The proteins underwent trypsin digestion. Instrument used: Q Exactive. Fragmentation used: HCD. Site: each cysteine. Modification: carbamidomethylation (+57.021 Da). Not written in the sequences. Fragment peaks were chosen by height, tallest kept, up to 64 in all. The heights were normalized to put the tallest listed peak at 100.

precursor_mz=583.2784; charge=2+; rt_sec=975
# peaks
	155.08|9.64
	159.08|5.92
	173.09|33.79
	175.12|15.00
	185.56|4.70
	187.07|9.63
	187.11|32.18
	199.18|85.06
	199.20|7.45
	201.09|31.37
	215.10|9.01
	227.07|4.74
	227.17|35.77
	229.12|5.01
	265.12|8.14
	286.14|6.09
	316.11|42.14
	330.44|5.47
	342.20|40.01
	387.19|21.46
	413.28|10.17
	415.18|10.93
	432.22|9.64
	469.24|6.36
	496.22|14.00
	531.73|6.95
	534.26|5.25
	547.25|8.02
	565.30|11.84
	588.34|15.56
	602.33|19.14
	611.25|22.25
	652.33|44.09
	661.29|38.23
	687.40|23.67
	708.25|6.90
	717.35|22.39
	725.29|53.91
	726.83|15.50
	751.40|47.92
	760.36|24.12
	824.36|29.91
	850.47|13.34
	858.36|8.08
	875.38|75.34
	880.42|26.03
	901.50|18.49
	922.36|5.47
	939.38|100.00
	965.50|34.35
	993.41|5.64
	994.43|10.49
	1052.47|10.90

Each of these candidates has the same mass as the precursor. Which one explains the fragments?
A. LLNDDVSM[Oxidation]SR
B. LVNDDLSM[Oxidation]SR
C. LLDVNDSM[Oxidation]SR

(C)

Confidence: 0.99
Peak labels: 175.12 y1; 199.18 a2; 227.17 b2; 342.20 b3; 432.22 y4-CH4SO; 496.22 y4; 547.25 y5-CH4SO; 611.25 y5; 652.33 b6-H2O; 661.29 y6-CH4SO; 708.25 y6-NH3; 725.29 y6; 760.36 y7-CH4SO; 824.36 y7; 875.38 y8-CH4SO; 922.36 y8-NH3; 939.38 y8; 1052.47 y9
Likely interfering peptide: AEDVVSSM[Oxidation]LAK, charge 2, m/z 583.29; its peaks: 201.09 b2; 316.11 b3; 415.18 b4; 565.30 y5; 751.40 y7; 850.47 y8; 965.50 y9